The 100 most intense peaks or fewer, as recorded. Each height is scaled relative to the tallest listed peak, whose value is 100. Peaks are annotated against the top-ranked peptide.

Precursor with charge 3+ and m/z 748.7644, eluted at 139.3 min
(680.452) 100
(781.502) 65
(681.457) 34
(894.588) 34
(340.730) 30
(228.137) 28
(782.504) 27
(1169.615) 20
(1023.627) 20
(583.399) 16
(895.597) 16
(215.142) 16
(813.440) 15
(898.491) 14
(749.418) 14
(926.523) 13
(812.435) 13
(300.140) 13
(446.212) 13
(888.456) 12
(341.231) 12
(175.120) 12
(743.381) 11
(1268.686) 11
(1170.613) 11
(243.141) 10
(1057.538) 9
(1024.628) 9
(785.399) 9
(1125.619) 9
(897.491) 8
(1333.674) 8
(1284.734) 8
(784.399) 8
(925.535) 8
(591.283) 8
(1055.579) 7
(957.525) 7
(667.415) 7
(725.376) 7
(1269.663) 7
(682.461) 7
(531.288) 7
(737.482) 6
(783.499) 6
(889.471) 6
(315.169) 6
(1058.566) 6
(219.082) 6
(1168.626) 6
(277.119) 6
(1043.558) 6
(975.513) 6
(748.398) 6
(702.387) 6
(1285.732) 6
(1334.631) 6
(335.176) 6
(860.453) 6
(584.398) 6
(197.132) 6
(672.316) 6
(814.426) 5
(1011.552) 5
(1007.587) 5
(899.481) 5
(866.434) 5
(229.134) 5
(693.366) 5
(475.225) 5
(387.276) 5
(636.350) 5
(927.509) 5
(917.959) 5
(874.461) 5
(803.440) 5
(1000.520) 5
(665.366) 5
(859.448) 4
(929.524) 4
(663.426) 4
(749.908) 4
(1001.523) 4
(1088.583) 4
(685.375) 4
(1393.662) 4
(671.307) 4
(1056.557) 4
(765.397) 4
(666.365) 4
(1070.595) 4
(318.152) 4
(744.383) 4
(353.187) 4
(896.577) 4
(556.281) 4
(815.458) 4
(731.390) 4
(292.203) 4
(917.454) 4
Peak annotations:
ion	m/z
y1	175.120
y4	531.288
b6	591.283
y5-NH3	685.375
y5	702.387
b8	803.440
y6	815.458
b9	874.461
b17-NH3(2+)	898.491
y7	929.524
b10-H2O	957.525
b10	975.513
y8	1043.558
b11-H2O	1070.595
Best match: AIGPHDVLATLLNNLK(carb)VQER
Confidence: unlikely, 35%
Close rivals: n/a

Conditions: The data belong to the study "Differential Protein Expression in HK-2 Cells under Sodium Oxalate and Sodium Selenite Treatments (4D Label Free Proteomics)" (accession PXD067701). The biological source of the sample is Homo sapiens. Sample conditions: strain: HK-2; material: cells. The digesting enzyme was trypsin. The fragmentation method was HCD, and the measurements were made on Q Exactive.